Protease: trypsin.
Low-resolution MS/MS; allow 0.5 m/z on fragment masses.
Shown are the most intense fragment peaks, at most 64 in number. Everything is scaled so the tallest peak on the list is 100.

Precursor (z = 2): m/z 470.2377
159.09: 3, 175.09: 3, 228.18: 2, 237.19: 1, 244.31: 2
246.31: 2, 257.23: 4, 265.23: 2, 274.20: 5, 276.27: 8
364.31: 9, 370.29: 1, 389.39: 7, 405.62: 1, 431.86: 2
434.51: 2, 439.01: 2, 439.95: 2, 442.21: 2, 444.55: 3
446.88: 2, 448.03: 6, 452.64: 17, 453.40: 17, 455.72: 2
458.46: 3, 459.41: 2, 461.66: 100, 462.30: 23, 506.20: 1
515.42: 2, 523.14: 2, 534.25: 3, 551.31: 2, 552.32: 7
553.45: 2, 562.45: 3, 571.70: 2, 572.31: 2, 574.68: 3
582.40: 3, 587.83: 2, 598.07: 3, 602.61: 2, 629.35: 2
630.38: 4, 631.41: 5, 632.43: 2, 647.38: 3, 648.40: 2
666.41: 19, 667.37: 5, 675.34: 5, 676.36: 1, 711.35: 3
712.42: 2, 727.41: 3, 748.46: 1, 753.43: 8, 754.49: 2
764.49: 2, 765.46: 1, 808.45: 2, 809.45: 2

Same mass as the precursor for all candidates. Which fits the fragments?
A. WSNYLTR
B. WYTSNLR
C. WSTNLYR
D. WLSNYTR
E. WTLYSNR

Option A: WSNYLTR.

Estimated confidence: 99%
Fragment ions: 175.09 (y1), 274.20 (b2), 276.27 (y2), 389.39 (y3), 461.66 (p-H2O^2+), 534.25 (b4-NH3), 551.31 (b4), 552.32 (y4), 553.45 (y4 isotope), 647.38 (b5-NH3), 666.41 (y5), 667.37 (y5 isotope), 753.43 (y6), 754.49 (y6 isotope)